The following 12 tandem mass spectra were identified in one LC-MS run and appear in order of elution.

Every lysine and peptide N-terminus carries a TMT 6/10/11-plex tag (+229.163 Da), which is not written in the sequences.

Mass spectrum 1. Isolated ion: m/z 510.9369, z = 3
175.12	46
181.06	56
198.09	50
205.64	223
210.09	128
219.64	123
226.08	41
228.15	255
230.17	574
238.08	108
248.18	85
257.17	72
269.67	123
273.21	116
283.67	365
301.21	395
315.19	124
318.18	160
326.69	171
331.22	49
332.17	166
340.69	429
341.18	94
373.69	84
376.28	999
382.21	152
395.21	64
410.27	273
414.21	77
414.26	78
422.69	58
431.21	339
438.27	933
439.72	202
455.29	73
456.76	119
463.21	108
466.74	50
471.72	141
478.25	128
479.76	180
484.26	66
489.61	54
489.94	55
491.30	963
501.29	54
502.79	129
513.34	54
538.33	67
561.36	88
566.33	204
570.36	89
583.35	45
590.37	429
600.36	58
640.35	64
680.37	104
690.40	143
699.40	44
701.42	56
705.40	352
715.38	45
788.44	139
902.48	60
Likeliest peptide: TM[Oxidation]PEQEGHK
Estimated confidence: 0.90
Not ruled out: none close
Mods: oxidation on M2
Calculated monoisotopic mass: 1529.7914 Da
Precursor error: -1.6 ppm
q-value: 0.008
Identified fragments: 376.28: y1, 230.17: whole tag, 478.25: b2, 570.36: y3, 414.26: b2-CH4SO, 257.17: y2++, 640.35: b4-CH4SO, 489.94: prec-CH4SO+++ 13C, 513.34: y2, 489.61: prec-CH4SO+++, 331.22: b1, 699.40: y4

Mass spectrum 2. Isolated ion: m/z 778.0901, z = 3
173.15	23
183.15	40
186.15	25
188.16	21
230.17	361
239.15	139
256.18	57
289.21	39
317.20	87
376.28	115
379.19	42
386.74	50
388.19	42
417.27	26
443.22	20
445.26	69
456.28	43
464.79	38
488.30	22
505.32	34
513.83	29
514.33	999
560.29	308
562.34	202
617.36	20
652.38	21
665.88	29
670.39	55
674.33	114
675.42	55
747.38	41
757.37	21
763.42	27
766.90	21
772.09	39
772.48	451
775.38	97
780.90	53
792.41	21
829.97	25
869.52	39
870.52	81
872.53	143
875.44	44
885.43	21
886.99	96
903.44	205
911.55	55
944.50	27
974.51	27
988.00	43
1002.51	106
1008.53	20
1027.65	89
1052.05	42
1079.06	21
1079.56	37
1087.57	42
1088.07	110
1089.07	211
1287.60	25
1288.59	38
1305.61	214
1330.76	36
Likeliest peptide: SQDNTQVSTDVRPIGEK
Estimated confidence: 0.99
Not ruled out: none close
Mods: only the fixed ones
Calculated monoisotopic mass: 2331.2436 Da
Precursor error: +2.1 ppm
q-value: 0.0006
Protein's organism: Drosophila melanogaster
Identified fragments: 514.33: y7++, 772.48: y5, 230.17: whole tag, 560.29: b3, 1305.61: b10, 903.44: b6, 562.34: y3, 376.28: y1, 674.33: b4, 1002.51: b7, 775.38: b5, 886.99: y14++, 1027.65: y7, 317.20: b1, 445.26: b2, 256.18: int. VR, 675.42: y4, 911.55: y6-NH3, 780.90: b12++, 386.74: y5++, 875.44: a6, 456.28: y6-NH3++, 747.38: a5, 772.09: prec-H2O+++, 289.21: a1, 1288.59: b10-NH3, 464.79: y6++, 1330.76: y10, 505.32: y2, 665.88: y10++, 974.51: a7, 944.50: y15++, 417.27: a2, 829.97: y13++, 1287.60: b10-H2O, 885.43: b6-H2O, 757.37: b5-H2O, 1008.53: y16++

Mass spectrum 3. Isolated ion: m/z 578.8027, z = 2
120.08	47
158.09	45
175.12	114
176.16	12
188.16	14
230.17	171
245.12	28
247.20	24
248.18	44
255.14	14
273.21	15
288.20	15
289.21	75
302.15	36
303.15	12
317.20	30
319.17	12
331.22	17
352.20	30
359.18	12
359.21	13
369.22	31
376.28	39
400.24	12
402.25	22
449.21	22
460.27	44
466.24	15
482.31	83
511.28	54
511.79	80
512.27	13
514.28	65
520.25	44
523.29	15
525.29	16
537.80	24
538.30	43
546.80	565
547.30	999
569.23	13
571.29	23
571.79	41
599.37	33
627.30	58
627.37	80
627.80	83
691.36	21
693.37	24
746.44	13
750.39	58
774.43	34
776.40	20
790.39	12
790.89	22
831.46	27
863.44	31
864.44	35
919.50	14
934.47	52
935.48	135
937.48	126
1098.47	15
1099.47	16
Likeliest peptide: SM[Oxidation]NLFGSR
Estimated confidence: 0.90
Not ruled out: none close
Mods: oxidation on M2
Calculated monoisotopic mass: 1155.5909 Da
Precursor error: -0.1 ppm
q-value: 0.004
Protein's organism: Drosophila melanogaster
Identified fragments: 546.80: prec-CH4SO++, 230.17: whole tag, 175.12: y1, 627.37: b4-CH4SO, 289.21: a1, 514.28: b3-CH4SO, 120.08: Imm-F, 158.09: y1-NH3, 302.15: y3-NH3, 774.43: b5-CH4SO, 317.20: b1, 245.12: y2-NH3, 831.46: b6-CH4SO, 693.37: y6, 449.21: y4-NH3, 691.36: b4, 776.40: y7-CH4SO, 466.24: y4, 400.24: b2-CH4SO, 319.17: y3

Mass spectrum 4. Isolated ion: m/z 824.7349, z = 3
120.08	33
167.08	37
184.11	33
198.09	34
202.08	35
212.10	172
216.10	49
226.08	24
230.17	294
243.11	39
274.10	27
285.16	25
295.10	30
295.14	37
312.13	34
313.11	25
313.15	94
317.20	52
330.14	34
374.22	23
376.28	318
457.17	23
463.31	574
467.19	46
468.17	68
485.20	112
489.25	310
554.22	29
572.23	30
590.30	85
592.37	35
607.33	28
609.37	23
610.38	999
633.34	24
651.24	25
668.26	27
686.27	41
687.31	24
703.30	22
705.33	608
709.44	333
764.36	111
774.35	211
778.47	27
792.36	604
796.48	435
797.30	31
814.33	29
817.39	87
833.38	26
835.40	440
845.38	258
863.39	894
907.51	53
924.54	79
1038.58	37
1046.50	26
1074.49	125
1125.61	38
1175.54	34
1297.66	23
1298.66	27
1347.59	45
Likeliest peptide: SGDTDSAPNTGDSNQSVFSK
Estimated confidence: 0.99
Not ruled out: none close
Mods: only the fixed ones
Calculated monoisotopic mass: 2471.1818 Da
Precursor error: +0.4 ppm
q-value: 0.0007
Identified fragments: 610.38: y3, 863.39: b7, 705.33: b5, 792.36: b6, 463.31: y2, 835.40: a7, 796.48: y5, 709.44: y4, 376.28: y1, 489.25: b3, 230.17: whole tag, 845.38: b7-H2O, 774.35: b6-H2O, 212.10: int. PN, 1074.49: b9, 485.20: int. PNTGD, 764.36: a6, 313.15: int. PNT, 590.30: b4, 924.54: y6, 907.51: y6-NH3, 317.20: b1, 216.10: int. NT, 1347.59: b12, 243.11: int. NQ, 1125.61: y8, 295.14: int. PNT-H2O, 1038.58: y7, 592.37: y3-H2O, 202.08: int. SN, 198.09: int. NT-H2O, 1175.54: b10, 330.14: int. SNQ, 312.13: int. SNQ-H2O, 120.08: Imm-F, 184.11: int. PN-CO, 572.23: int. PNTGDS, 274.10: int. GDT, 1298.66: y10 13C, 778.47: y5-H2O, 1046.50: a9, 687.31: b5-H2O, 374.22: b2, 1297.66: y10

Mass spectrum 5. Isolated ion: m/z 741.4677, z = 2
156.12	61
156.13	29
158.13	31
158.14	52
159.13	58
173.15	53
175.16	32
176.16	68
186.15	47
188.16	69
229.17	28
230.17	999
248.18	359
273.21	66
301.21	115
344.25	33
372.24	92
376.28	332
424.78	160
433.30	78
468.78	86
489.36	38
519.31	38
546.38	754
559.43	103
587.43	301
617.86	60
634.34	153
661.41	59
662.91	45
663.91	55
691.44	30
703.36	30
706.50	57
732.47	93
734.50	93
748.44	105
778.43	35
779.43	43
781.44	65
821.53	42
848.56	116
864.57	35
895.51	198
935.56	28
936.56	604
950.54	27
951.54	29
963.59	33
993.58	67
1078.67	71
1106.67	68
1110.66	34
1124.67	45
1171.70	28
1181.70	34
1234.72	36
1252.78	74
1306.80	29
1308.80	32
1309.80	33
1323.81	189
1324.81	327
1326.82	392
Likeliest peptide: KFSDGLK
Estimated confidence: 0.99
Not ruled out: none close
Mods: only the fixed ones
Calculated monoisotopic mass: 1480.9222 Da
Precursor error: -0.9 ppm
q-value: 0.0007
Identified fragments: 230.17: whole tag, 546.38: y3, 936.56: b4, 376.28: y1, 587.43: b1, 895.51: y6, 748.44: y5, 559.43: a1, 732.47: prec-H2O++, 734.50: b2, 468.78: b4++, 1078.67: a6, 1106.67: b6, 993.58: b5, 661.41: y4, 706.50: a2, 821.53: b3, 489.36: y2

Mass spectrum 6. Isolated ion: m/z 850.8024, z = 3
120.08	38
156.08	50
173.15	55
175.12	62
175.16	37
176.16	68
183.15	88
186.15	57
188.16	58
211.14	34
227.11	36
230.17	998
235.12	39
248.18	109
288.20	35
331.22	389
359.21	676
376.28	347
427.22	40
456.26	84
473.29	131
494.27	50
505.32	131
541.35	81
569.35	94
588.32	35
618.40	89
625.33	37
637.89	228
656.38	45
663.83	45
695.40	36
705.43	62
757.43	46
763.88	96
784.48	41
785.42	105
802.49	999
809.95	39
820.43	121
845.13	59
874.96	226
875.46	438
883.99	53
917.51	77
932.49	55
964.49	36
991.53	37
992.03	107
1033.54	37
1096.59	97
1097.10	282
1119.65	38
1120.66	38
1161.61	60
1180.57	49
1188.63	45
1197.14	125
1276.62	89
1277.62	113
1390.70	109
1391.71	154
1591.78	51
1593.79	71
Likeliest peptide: EPISEFTQDKDPSLEK
Estimated confidence: 0.99
Not ruled out: none close
Mods: only the fixed ones
Calculated monoisotopic mass: 2549.3833 Da
Precursor error: +0.8 ppm
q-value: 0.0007
Protein's organism: Drosophila melanogaster
Identified fragments: 802.49: y5, 230.17: whole tag, 359.21: b1, 875.46: b11++ 13C, 331.22: a1, 376.28: y1, 637.89: y7++, 874.96: b11++, 473.29: int. DK, 505.32: y2, 1277.62: b9 13C, 785.42: b5, 1096.59: y15++, 569.35: b3, 1276.62: b9, 618.40: y3, 183.15: int. PI-CO, 456.26: b2, 541.35: a3, 917.51: y6, 705.43: y4, 845.13: prec-NH3+++, 932.49: b6, 757.43: a5, 656.38: b4, 784.48: y5-H2O, 427.22: int. PISE, 809.95: y10++, 120.08: Imm-F, 1033.54: b7, 991.53: y13++, 695.40: y8++, 588.32: int. DKD, 211.14: int. PI

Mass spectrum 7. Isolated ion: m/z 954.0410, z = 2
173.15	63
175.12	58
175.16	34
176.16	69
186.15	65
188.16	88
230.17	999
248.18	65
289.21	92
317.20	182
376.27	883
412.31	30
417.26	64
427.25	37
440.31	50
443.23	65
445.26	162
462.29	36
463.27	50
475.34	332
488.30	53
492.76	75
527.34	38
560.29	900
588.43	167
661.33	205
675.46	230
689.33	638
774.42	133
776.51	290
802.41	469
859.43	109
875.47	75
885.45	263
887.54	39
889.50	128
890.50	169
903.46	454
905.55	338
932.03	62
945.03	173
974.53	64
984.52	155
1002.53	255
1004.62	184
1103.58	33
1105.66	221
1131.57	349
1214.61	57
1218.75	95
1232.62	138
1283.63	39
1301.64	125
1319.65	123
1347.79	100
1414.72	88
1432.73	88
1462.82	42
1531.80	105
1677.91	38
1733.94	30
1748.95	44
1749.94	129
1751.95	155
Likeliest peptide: SQDELTVETSLVK
Estimated confidence: 0.99
Not ruled out: none close
Mods: only the fixed ones
Calculated monoisotopic mass: 1906.0665 Da
Precursor error: +0.5 ppm
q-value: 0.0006
Identified fragments: 230.17: whole tag, 560.29: b3, 376.27: y1, 689.33: b4, 802.41: b5, 903.46: b6, 1131.57: b8, 905.55: y6, 475.34: y2, 776.51: y5, 885.45: b6-H2O, 1002.53: b7, 675.46: y4, 1105.66: y8, 661.33: a4, 1004.62: y7, 317.20: b1, 945.03: prec-H2O++, 588.43: y3, 445.26: b2, 984.52: b7-H2O, 1232.62: b9, 774.42: a5, 1301.64: b10-H2O, 1319.65: b10, 1531.80: b12, 1347.79: y10, 1218.75: y9, 289.21: a1, 1414.72: b11-H2O, 1432.73: b11, 875.47: a6, 417.26: a2, 974.53: a7, 1214.61: b9-H2O, 1462.82: y11, 887.54: y6-H2O, 427.25: b2-H2O, 1103.58: a8

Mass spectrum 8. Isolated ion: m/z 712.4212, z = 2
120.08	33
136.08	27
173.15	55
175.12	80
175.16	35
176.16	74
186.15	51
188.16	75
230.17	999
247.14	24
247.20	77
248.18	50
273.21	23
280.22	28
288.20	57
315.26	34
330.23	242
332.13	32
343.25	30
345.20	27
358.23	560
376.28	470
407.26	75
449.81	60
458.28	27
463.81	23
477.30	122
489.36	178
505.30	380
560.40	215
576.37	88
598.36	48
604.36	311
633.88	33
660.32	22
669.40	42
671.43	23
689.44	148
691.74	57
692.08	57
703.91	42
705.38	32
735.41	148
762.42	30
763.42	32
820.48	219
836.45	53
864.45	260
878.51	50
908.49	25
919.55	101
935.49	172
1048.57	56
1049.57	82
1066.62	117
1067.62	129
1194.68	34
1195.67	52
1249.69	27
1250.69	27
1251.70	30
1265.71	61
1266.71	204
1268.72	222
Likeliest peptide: QFVMEALK
Estimated confidence: 0.99
Not ruled out: none close
Mods: only the fixed ones
Calculated monoisotopic mass: 1422.8311 Da
Precursor error: -2.2 ppm
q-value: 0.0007
Protein's organism: Drosophila melanogaster
Identified fragments: 230.17: whole tag, 358.23: b1, 376.28: y1, 505.30: b2, 604.36: b3, 864.45: b5, 330.23: a1, 820.48: y5, 560.40: y3, 489.36: y2, 935.49: b6, 689.44: y4, 735.41: b4, 1067.62: y7 13C, 477.30: a2, 1066.62: y7, 919.55: y6, 576.37: a3, 1048.57: b7, 836.45: a5, 703.91: prec-NH3++, 120.08: Imm-F, 332.13: int. MEA, 247.14: int. FV, 671.43: y4-H2O

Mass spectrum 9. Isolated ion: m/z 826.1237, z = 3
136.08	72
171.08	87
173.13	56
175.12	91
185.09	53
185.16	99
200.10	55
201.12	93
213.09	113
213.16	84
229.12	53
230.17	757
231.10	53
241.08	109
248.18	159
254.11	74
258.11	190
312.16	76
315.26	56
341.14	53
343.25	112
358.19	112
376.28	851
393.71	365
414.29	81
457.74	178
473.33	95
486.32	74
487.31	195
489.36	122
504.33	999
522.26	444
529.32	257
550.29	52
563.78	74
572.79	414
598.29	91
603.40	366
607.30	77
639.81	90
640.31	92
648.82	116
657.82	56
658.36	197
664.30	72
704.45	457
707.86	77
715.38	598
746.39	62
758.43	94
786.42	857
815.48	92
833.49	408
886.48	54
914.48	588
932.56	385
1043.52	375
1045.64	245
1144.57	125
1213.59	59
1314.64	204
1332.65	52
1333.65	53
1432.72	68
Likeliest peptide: LADEGAQETSTVIVETVQK
Estimated confidence: 0.99
Not ruled out: none close
Mods: only the fixed ones
Calculated monoisotopic mass: 2475.3474 Da
Precursor error: +0.8 ppm
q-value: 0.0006
Identified fragments: 504.33: y2, 786.42: b6, 376.28: y1, 230.17: whole tag, 715.38: b5, 914.48: b7, 704.45: y4, 833.49: y5, 932.56: y6, 1043.52: b8, 603.40: y3, 529.32: b3, 1045.64: y7, 1314.64: b11-H2O, 658.36: b4, 487.31: y2-NH3, 258.11: int. QE, 1144.57: b9, 213.09: int. ET-H2O, 343.25: b1, 185.16: int. VI-CO, 758.43: a6, 201.12: int. TV, 815.48: y5-H2O, 213.16: int. VI, 414.29: b2, 486.32: y2-H2O, 1213.59: b10-H2O, 173.13: int. TV-CO, 315.26: a1, 200.10: int. AQ, 886.48: a7, 229.12: int. VE, 231.10: int. ET, 1333.65: b11 13C, 1332.65: b11

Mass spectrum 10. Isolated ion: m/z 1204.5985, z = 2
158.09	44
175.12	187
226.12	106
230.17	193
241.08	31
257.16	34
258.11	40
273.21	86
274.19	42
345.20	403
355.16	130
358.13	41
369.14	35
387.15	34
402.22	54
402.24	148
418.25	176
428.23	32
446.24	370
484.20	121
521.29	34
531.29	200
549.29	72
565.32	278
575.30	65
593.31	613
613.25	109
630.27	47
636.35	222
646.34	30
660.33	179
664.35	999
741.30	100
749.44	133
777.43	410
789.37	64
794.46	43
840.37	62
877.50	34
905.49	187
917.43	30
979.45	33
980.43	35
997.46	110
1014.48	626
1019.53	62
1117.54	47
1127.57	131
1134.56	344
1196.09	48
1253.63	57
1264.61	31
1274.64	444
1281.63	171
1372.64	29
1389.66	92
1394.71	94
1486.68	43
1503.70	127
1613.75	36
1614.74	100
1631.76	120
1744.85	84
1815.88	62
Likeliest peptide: DTFAIQNDFLPQEEEQVR
Estimated confidence: 0.99
Not ruled out: none close
Mods: only the fixed ones
Calculated monoisotopic mass: 2407.1859 Da
Precursor error: -1.4 ppm
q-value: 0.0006
Identified fragments: 664.35: b4, 1014.48: y8, 593.31: b3, 1274.64: y10, 777.43: b5, 345.20: b1, 446.24: b2, 1134.56: b8, 565.32: a3, 636.35: a4, 531.29: y4, 230.17: whole tag, 175.12: y1, 905.49: b6, 660.33: y5, 418.25: a2, 1281.63: b9, 402.24: y3, 749.44: a5, 1127.57: y9, 355.16: int. PQE, 1503.70: y12, 484.20: int. PQEE, 1631.76: y13, 997.46: y8-NH3, 613.25: int. PQEEE, 226.12: int. PQ, 741.30: int. PQEEEQ, 1614.74: y13-NH3, 1394.71: b10, 1389.66: y11, 1744.85: y14, 575.30: b3-H2O, 789.37: y6, 1019.53: b7, 1815.88: y15, 1253.63: a9, 1196.09: prec-NH3++, 1117.54: b8-NH3, 158.09: y1-NH3, 1486.68: y12-NH3, 274.19: y2, 358.13: int. QND, 258.11: int. QE, 1613.75: y13-H2O, 369.14: int. QEE-H2O, 877.50: a6, 387.15: int. QEE, 257.16: y2-NH3, 428.23: b2-H2O, 1264.61: b9-NH3, 646.34: b4-H2O, 917.43: y7, 1372.64: y11-NH3

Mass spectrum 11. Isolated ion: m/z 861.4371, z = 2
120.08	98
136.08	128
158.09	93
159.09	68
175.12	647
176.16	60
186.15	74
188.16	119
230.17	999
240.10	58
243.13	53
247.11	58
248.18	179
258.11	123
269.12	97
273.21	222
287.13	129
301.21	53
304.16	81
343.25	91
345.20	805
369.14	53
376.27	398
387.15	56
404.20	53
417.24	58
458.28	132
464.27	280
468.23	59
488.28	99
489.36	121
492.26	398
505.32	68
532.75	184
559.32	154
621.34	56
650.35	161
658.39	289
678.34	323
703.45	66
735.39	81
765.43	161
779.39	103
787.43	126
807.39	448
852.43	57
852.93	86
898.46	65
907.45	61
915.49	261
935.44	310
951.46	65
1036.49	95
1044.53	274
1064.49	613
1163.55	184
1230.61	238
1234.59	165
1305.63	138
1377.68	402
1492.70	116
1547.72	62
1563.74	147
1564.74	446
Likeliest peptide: DFWEQEVAAIER
Estimated confidence: 0.99
Not ruled out: none close
Mods: only the fixed ones
Calculated monoisotopic mass: 1720.8623 Da
Precursor error: -1.6 ppm
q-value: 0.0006
Protein's organism: Drosophila melanogaster
Identified fragments: 230.17: whole tag, 345.20: b1, 175.12: y1, 1064.49: b6, 807.39: b4, 1377.68: y11, 492.26: b2, 678.34: b3, 935.44: b5, 658.39: y6, 464.27: a2, 1044.53: y9, 915.49: y8, 1230.61: y10, 1163.55: b7, 1234.59: b8, 650.35: a3, 559.32: y5, 1305.63: b9, 287.13: y2-NH3, 787.43: y7, 258.11: int. EQ, 779.39: a4, 488.28: y4, 120.08: Imm-F, 1036.49: a6, 158.09: y1-NH3, 852.93: prec-NH3++, 304.16: y2, 159.09: Imm-W, 898.46: y8-NH3, 907.45: a5, 240.10: int. EQ-H2O, 417.24: y3, 852.43: prec-H2O++, 387.15: int. EQE, 369.14: int. EQE-H2O, 243.13: int. IE

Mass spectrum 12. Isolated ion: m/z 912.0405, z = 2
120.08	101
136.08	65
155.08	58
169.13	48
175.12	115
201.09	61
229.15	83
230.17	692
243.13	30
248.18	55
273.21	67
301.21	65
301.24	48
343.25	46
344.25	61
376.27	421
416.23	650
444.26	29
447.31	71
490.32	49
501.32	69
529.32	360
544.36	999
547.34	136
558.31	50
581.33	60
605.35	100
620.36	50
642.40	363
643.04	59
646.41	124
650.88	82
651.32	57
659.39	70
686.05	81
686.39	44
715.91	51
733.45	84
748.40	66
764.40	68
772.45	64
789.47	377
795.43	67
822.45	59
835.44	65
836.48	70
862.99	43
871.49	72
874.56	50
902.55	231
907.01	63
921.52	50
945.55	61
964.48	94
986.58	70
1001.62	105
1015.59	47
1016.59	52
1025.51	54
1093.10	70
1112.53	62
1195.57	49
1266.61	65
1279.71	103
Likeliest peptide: ADIIFLVYDPAK
Estimated confidence: 0.99
Not ruled out: none close
Mods: only the fixed ones
Calculated monoisotopic mass: 1822.0646 Da
Precursor error: +1.0 ppm
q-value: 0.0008
Identified fragments: 544.36: y3, 230.17: whole tag, 416.23: b2, 376.27: y1, 789.47: b5, 642.40: b4, 529.32: b3, 902.55: b6, 1001.62: b7, 1279.71: b9, 120.08: Imm-F, 447.31: y2, 659.39: y4, 501.32: a3, 273.21: a1, 301.21: b1, 136.08: Imm-Y, 822.45: y5, 1016.59: y7-H2O, 921.52: y6, 874.56: a6

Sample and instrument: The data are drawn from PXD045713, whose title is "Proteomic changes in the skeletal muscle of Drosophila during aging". Organism(s): Drosophila melanogaster. Thoraces (50 per sample) homogenised in 8 M urea, LysC/trypsin digestion, TMT 10-plex labelling, pooled, basic pH reverse-phase fractionation, acidic pH C18 nanoLC-MS/MS on Orbitrap Fusion, data-dependent HCD. Recorded for this sample: run type: fraction series; strain: w1118; material: thorax (skeletal muscle), male; mixed conditions: age 1 week and 8 weeks; fraction: 7. The digestion used trypsin. Fragmentation by HCD; spectra measured on Orbitrap Fusion.